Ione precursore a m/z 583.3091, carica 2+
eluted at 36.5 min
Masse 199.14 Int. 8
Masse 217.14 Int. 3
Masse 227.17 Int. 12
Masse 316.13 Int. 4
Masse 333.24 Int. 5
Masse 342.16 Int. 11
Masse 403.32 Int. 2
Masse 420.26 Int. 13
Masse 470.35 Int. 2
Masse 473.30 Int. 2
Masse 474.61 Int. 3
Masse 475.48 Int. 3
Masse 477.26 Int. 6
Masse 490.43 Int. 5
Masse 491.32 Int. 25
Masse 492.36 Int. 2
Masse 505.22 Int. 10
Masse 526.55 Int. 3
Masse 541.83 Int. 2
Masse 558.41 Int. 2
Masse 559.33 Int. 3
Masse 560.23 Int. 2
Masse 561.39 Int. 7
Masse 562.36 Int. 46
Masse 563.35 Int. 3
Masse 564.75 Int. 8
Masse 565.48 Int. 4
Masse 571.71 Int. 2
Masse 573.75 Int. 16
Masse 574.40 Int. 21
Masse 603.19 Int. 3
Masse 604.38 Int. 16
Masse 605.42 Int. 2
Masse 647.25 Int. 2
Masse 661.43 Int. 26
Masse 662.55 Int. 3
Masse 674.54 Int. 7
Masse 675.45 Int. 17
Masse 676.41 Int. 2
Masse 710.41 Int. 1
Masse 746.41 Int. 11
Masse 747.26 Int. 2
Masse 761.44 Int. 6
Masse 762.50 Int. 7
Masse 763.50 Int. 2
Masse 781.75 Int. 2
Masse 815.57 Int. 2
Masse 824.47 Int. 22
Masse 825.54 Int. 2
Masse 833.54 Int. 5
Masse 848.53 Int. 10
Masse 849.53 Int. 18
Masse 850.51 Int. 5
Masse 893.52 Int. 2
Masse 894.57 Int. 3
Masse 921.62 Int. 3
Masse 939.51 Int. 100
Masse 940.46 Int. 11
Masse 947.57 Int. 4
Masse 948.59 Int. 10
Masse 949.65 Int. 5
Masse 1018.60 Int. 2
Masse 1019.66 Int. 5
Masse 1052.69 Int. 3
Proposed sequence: LLDYVAASGEK
Certainty: firm
Monoisotopic mass: 1164.6027 Da
Error: +0.9 ppm
Bonds covered: 9 of 10
Observed mass: 1164.604 Da
Order not fixed by the main ion series: G9-E10
Peaks accounted for: y3+ (333.24), y4+ (420.26), y5+ (491.32), y6+ (562.36), y7+ (661.43), y8+ (824.47), y9+ (939.51), y10+ (1052.69), b2+ (227.17), b3+ (342.16), b4+ (505.22), b5+ (604.38), b6+ (675.45), b7+ (746.41), b8+ (833.54), b10+ (1019.66), y3-NH3+ (316.13), y5-H2O+ (473.30), y9-H2O+ (921.62), a2+ (199.14), a4+ (477.26), parent-H2O++ (574.40), y5+ iso1 (492.36), y6+ iso1 (563.35), b5+ iso1 (605.42), y7+ iso1 (662.55), b6+ iso1 (676.41), b7+ iso1 (747.26), y8+ iso1 (825.54), y9+ iso1 (940.46)

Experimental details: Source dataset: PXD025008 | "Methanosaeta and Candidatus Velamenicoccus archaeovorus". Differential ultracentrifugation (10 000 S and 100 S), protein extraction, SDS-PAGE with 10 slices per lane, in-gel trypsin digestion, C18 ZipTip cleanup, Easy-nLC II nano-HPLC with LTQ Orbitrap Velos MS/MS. Recorded for this sample: run type: fraction series; organism: Methanosaeta and Candidatus Velamenicoccus archaeovorus (enrichment culture); material: cells; medium: methanogenic medium with limonene as carbon source; fraction: gel slice 10. Peptides were produced with trypsin as the protease. Mass spectrometer LTQ Orbitrap Velos, fragmentation CID. The fragment scans are low resolution (about ±0.5 m/z).